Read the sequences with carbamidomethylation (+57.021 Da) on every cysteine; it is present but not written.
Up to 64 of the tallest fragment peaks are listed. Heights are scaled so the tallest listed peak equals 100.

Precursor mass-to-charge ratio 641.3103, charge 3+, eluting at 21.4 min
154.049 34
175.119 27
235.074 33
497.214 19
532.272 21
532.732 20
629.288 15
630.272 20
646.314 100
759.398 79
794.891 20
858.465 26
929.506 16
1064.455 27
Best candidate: SM(+15.99)VTGKDEEAVLNEVER
Reliability: high, 99%
Formula: C78H132N22O32S
Theoretical neutral mass: 1920.9099 Da
Share of listed intensity explained: 88%
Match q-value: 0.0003
Stretches of unproven order: S1-M2, T4-E9, E14-E16
Annotated peaks:
y1 175.12
b2 235.07
b9++ 497.21
y4 532.27
b10++ 532.73
y5-NH3 629.29
y5 646.31
y6 759.40
y14++ 794.89
y7 858.47
y8 929.51
b10 1064.46

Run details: Experimental condition: material: biological traces on historical clothing; extract: SDS-PAGE single band, trypsin digest. Digestion enzyme: trypsin. Analysis was carried out on Orbitrap Astral.